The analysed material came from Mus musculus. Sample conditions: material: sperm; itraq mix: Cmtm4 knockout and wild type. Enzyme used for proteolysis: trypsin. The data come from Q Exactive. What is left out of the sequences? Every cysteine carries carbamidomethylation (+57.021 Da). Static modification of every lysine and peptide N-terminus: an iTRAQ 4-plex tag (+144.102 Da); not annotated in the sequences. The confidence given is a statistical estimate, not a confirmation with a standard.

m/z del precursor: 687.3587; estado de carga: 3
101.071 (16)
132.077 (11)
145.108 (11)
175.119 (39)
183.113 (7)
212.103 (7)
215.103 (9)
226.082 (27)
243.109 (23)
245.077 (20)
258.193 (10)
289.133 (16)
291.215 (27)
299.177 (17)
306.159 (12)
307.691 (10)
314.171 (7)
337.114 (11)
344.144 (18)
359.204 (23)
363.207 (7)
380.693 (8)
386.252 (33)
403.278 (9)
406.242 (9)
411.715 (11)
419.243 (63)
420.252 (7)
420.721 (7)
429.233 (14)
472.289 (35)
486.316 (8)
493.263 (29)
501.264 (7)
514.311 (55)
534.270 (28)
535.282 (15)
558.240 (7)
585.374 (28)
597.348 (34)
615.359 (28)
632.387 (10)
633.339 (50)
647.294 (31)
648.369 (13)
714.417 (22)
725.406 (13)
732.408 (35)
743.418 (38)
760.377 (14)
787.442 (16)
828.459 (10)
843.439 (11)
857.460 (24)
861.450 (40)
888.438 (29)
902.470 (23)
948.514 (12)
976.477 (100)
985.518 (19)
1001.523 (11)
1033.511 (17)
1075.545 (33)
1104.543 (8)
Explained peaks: 976.477: y8, 419.243: y3, 514.311: b3, 633.339: y5, 861.450: y7, 175.119: y1, 743.418: b5, 732.408: y6, 597.348: b4-H2O, 1075.545: y9, 386.252: b2, 534.270: y4, 615.359: b4, 857.460: b6, 243.109: internal QN, 245.077: internal DE, 985.518: b7, 344.144: internal VDE, 101.071: imm. Q, 289.133: y2-NH3, 725.406: b5-H2O, 306.159: y2, 843.439: y7-H2O, 145.108: intact tag, 258.193: b1, 215.103: internal VD, 486.316: a3, 314.171: internal VVD
Top hit: LQQTQNQVDEVVDIMR (almost certain, 99%)
Chemical formula: C83[13C]3H146N25[15N]O30S; Cleavages seen: 15 of 15; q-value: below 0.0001; Source protein: Vesicle-associated membrane protein 3 (Vamp3, P63024); Location: 19-34; Species: Mus musculus; Precursor neutral mass: 2059.054 Da